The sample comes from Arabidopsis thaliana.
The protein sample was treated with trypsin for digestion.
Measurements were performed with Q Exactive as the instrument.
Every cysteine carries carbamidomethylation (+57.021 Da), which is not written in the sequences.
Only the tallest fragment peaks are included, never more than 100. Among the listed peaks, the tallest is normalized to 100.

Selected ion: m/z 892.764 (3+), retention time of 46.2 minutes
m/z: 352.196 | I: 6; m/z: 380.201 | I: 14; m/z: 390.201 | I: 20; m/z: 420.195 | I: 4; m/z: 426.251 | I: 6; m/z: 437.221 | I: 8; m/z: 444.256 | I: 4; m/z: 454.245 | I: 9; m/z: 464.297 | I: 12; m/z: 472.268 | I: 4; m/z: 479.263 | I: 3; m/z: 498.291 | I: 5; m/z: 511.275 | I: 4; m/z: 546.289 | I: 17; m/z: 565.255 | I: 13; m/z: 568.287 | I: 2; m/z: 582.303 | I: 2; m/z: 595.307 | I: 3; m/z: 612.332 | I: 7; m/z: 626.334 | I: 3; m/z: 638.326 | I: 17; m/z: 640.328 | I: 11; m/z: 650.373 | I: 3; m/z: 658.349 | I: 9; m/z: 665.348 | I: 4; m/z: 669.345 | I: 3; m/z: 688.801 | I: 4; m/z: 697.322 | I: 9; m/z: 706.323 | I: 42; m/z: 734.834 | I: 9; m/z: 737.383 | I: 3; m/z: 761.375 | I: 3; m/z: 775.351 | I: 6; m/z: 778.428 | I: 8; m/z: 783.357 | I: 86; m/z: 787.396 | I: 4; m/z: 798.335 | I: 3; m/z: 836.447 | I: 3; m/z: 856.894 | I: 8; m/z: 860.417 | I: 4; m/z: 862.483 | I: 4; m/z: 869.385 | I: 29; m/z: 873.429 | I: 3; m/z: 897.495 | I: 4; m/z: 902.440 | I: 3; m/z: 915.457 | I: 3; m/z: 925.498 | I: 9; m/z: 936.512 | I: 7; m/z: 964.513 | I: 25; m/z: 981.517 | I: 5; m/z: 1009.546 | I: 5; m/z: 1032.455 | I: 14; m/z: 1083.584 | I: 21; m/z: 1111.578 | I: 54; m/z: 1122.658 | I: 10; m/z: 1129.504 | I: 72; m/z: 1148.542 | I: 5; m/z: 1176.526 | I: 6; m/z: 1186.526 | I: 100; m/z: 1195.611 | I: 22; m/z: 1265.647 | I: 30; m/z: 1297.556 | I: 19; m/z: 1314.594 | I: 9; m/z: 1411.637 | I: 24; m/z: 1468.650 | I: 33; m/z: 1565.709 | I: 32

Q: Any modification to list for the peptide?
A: No, none.

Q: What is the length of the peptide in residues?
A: It contains 25 residues.

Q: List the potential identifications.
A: WPLGWPVGAFPGPQGPYYCGVGADK, 99%

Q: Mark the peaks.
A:
m/z 1186.526: y11
m/z 783.357: y15^2+
m/z 1129.504: y10
m/z 1111.578: b10
m/z 706.323: y7
m/z 1468.650: y14
m/z 1565.709: y15
m/z 1265.647: b12
m/z 869.385: y8
m/z 964.513: b9
m/z 1411.637: y13
m/z 1083.584: a10
m/z 390.201: y4
m/z 1297.556: y12-NH3
m/z 546.289: y6
m/z 1032.455: y9
m/z 565.255: y10^2+
m/z 640.328: b5
m/z 734.834: y14^2+
m/z 697.322: y13-H2O^2+
m/z 454.245: b4
m/z 1314.594: y12
m/z 856.894: y16^2+
m/z 936.512: a9
m/z 612.332: a5
m/z 426.251: a4
m/z 737.383: b6
m/z 650.373: int(PLGWPV)
m/z 836.447: b7

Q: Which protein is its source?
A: Glutamine synthetase, chloroplastic/mitochondrial (GLN2, Q43127), residues 199 to 223; the same sequence is also encoded elsewhere (other genes: 2).

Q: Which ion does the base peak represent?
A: Peak m/z 1186.526 -> y11: the last 11 residues (GPYYCGVGADK), charge 1+.